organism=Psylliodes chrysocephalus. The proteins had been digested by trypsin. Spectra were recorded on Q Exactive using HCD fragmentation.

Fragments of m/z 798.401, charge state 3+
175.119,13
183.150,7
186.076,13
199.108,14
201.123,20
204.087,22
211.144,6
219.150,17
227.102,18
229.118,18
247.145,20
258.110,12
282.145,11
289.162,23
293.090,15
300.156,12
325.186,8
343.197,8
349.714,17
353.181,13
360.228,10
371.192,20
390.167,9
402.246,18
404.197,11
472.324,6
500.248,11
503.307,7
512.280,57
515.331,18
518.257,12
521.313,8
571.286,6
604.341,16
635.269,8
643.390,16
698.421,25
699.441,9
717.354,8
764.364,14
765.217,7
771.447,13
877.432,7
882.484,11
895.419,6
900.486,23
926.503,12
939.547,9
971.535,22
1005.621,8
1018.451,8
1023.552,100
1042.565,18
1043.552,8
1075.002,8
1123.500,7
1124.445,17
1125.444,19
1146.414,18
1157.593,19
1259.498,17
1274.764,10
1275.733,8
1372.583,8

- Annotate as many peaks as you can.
  175.119: y1 +R | 289.162: y2 +N | 402.246: y3 +L | 515.331: y4 +L | 643.390: y5 +Q | 771.447: y6 +Q | 900.486: y7 +T(fo) | 971.535: y8 +A | 1042.565: y9 +A | 1157.593: y10 +D | 229.118: b2 +EV | 300.156: b3 +A | 371.192: b4 +A | 518.257: b5 +F | 717.354: b7 +AQ | 1123.500: b11 | 882.484: y7-H2O | 282.145: b3-H2O | 353.181: b4-H2O | 500.248: b5-H2O | 571.286: b6-H2O | 201.123: a2 | 343.197: a4 | 258.110: int(DAA) | 404.197: int(AQFG)

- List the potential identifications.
  EVAAFAQFGSDLDAAT(fo)QQLLNR (high)

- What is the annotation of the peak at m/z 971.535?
  At m/z 971.535: y8, corresponding to the last 8 residues (ATQQLLNR), charge 1+.